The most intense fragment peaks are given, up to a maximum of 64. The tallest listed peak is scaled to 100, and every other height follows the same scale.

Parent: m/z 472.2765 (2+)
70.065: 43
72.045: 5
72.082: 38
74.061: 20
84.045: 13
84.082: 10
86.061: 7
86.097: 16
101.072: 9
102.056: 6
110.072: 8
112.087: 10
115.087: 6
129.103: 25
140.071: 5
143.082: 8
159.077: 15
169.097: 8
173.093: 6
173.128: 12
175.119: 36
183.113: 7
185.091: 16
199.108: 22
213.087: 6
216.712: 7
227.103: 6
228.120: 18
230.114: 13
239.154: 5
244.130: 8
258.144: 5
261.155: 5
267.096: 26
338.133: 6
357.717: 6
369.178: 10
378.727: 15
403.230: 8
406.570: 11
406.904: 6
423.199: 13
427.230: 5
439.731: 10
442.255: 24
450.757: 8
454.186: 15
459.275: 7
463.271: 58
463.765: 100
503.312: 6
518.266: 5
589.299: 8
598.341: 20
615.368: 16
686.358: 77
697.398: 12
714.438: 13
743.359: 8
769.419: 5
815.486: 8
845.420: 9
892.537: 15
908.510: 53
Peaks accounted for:
  175.12 y1+
  459.28 y4+
  615.37 y6+
  714.44 y7+
  357.72 y7++
  815.49 y8+
  230.11 b2+
  442.26 y4-NH3+
  598.34 y6-NH3+
  213.09 b2-NH3+
  369.18 b4-NH3+
  101.07 a1+
  463.27 precursor-H2O++
  463.77 precursor-NH3++
  258.14 int. TVG
  72.08 V immonium
  74.06 T immonium
  84.05 Q-NH3 immonium
  112.09 R-NH3 immonium
Proposed peptide: QTVGVGRAR
Conf.: 0.98
Modifications: none
Chemical formula: C38H70N16O12
Monoisotopic mass: 942.5359 Da
Error: +2.7 ppm
Species: Homo sapiens

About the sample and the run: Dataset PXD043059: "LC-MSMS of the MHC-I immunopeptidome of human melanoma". Species sampled: Homo sapiens. Conditions of this sample: extract: MHC class I immunoprecipitated peptides. There was no protease digestion in this experiment. Analysis was carried out on orbitrap.